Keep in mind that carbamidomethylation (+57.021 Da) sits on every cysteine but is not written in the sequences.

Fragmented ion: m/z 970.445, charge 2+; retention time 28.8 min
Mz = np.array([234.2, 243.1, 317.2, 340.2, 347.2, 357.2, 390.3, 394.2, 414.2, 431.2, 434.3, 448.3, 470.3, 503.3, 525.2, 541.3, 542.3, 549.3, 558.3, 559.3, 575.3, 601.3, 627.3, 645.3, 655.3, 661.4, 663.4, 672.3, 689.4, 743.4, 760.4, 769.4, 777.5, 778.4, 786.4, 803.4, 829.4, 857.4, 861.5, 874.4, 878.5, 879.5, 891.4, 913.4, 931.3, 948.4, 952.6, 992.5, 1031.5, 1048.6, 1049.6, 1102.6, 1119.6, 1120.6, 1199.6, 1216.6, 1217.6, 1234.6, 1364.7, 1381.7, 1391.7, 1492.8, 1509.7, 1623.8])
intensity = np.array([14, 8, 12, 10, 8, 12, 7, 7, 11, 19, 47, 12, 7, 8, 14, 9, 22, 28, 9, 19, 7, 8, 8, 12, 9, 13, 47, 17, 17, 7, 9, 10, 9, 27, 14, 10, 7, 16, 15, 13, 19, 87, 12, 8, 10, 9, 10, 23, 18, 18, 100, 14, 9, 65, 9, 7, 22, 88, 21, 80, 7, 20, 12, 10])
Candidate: MANNQFNAGITDNN(+0.98)SLSK (probable, 95%)
PTMs: deamidation on N14 | Molecular formula: C79H126N24O31S | Backbone bonds with an ion: 14 of 17 | Precursor neutral mass: 1938.875 Da
Fragment ions:
y10	1049.6
y12	1234.6
y8	879.5
y13	1381.7
y11	1120.6
y6	663.4
y4	434.3
y5	549.3
y7	778.4
y9	992.5
y12-NH3	1217.6
b5-NH3	542.3
y13-NH3	1364.7
y14-NH3	1492.8
b5	559.3
b4	431.2
y10-H2O	1031.5
b6-NH3	689.4
y8-H2O	861.5
y11-H2O	1102.6
y2	234.2
b8-NH3	874.4
b3	317.2
y14	1509.7
y6-H2O	645.3
b8	891.4
b4-NH3	414.2
b7-NH3	803.4
b9-NH3	931.3
y15	1623.8
b9	948.4
y7-H2O	760.4
b5-H2O	541.3
y3	347.2
b13	1391.7
y12-H2O	1216.6

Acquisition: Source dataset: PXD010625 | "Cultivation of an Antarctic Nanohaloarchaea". Sample details: run type: fraction series; organism: Candidatus Nanohaloarchaeum antarcticus with Halorubrum lacusprofundi (enrichment co-culture); material: cells (whole cell protein extract); extract: SDS-PAGE gel slice, in-gel trypsin digest; fraction: gel slice below 52 kDa. Protease used: trypsin. Acquisition was done on Orbitrap Fusion Lumos. The fragment scans are low resolution (about ±0.5 m/z).